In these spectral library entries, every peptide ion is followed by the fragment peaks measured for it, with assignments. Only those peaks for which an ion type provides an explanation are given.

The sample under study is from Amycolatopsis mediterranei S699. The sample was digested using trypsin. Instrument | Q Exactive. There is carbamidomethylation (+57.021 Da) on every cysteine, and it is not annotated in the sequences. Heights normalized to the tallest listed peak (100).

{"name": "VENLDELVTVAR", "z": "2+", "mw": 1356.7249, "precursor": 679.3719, "x": [201.1222,229.1172,343.1606,446.2721,545.3384,658.4245,787.4601,902.4895,1015.5681,1129.6091], "height": [45.22,19.21,54.56,15.62,22.37,24.26,21.19,100.00,17.91,24.21], "label": ["a2","b2","b3","y4","y5","y6","y7","y8","y9","y10"]}
Assignment confidence: firm

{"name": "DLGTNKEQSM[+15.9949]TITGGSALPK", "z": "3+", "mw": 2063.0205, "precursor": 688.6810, "x": [147.1127,201.1230,226.1543,229.1181,235.0751,244.1650,286.1407,387.1890,572.3348,602.2656,629.3629,730.4085,758.3622,843.4869,845.4051,886.4326,918.4460,944.5306,973.4521], "height": [5.45,100.00,4.03,30.13,3.41,57.03,4.44,5.82,4.72,4.41,27.98,79.54,3.81,13.81,5.79,15.54,11.60,11.41,5.35], "label": ["y1","a2","y2-18","b2","internal SM[+15.9949]","y2","b3","b4","y6","b11-18^2","y7","y8","b7","y9","b17-18^2","b8","y18^2","y10","b9"]}
Assignment confidence: firm

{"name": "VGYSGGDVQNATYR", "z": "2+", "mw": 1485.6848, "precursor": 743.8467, "x": [129.1017,136.0754,157.0969,175.1187,202.0809,317.1088,320.1603,338.1815,439.2272,510.2656,624.3071,752.3685,851.4371,966.4548,967.4634,1023.4830,1080.5055,1167.5400], "height": [2.84,100.00,6.18,17.24,2.22,6.99,6.39,8.33,10.56,8.48,14.86,21.57,15.28,7.27,8.17,10.33,19.86,23.38], "label": ["a2","immonium Y","b2","y1","internal SGG","internal SGGD","b3","y2","y3","y4","y5","y6","y7","y8","y8+i","y9","y10","y11"]}
Assignment confidence: firm

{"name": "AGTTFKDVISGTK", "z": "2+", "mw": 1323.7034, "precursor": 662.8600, "x": [101.0709,120.0804,129.1020,130.0863,147.1125,212.1029,230.1135,248.1598,305.1807,313.1495,392.2126,505.2996,604.3639,719.3935,820.4199,847.4904,994.5555], "height": [18.84,21.88,100.00,41.07,75.52,22.04,20.19,29.79,33.33,43.60,76.13,25.32,31.77,50.76,9.25,38.06,22.70], "label": ["a2","immonium F","y1-18","y1-17","y1","b3-18","b3","y2","y3","b4-18","y4","y5","y6","y7","b8","y8","y9"]}
Assignment confidence: firm

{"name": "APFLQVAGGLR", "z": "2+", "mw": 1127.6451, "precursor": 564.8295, "x": [84.0450,86.0968,101.0711,120.0807,141.1018,158.0919,169.0968,175.1183,217.1329,242.1498,245.1278,298.1546,316.1640,345.2234,358.2128,389.2149,401.2547,402.2464,429.2480,473.2818,486.2701,520.7972,529.3108,557.3059,572.3496,585.3349,683.3866,700.4078,813.4921,960.5589], "height": [4.32,58.94,7.57,54.39,50.49,2.63,58.84,25.42,27.03,3.75,38.13,2.72,40.60,3.00,15.47,3.17,12.82,21.92,11.35,59.03,9.77,2.58,20.50,4.25,58.25,3.06,16.38,100.00,79.00,64.45], "label": ["immonium Q-17","immonium L/I","immonium Q","immonium F","a2","y1-17","b2","y1","internal PF-28","internal LQ","internal PF","b3-18","b3","y3","internal PFL","internal FLQ","a4","y4","b4","y5","internal PFLQ","y10-17^2","y10^2","b5","y6","internal PFLQV","y7-17","y7","y8","y9"]}
Assignment confidence: firm